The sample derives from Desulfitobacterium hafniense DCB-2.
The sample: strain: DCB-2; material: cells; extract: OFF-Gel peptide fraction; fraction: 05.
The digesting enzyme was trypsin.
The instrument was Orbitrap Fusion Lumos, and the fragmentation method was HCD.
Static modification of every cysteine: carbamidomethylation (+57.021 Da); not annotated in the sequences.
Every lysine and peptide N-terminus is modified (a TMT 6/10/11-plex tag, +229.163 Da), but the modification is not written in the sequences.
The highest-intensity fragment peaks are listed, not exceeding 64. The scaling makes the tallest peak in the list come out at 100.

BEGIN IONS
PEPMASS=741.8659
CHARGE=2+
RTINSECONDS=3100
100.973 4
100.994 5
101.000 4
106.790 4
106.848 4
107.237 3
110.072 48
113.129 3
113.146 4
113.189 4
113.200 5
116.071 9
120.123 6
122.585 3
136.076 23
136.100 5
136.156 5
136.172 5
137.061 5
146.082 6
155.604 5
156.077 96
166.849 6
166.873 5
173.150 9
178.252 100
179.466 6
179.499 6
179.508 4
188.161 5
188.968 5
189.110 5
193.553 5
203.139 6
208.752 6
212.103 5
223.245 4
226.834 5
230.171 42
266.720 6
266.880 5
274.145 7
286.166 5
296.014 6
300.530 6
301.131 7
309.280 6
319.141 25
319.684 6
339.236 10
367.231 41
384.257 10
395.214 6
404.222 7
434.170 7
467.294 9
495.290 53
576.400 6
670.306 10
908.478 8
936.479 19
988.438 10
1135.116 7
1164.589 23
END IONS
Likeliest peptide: HQPGTGEIDYH, almost certain, 99%
Formula: C62[13C]4H96N17[15N]O21 | Mass error: +4.8 ppm | Matched intensity: 55% | Protein: Hydroxypyruvate isomerase (Dhaf_1174, B8G117) | Location: 216-226 | Specificity: one end was not made by the enzyme | Order not shown by the fragments: P3-G6
Fragment matches: Imm-H = 110.07 | Imm-Y = 136.08 | y1+ = 156.08 | tag ion = 230.17 | y2-H2O+ = 301.13 | y2+ = 319.14 | a1+ = 339.24 | b1+ = 367.23 | b6-H2O++ = 395.21 | b6++ = 404.22 | y3+ = 434.17 | a2+ = 467.29 | b2+ = 495.29 | a7+ = 908.48 | b7+ = 936.48 | y9+ = 988.44 | b9+ = 1164.59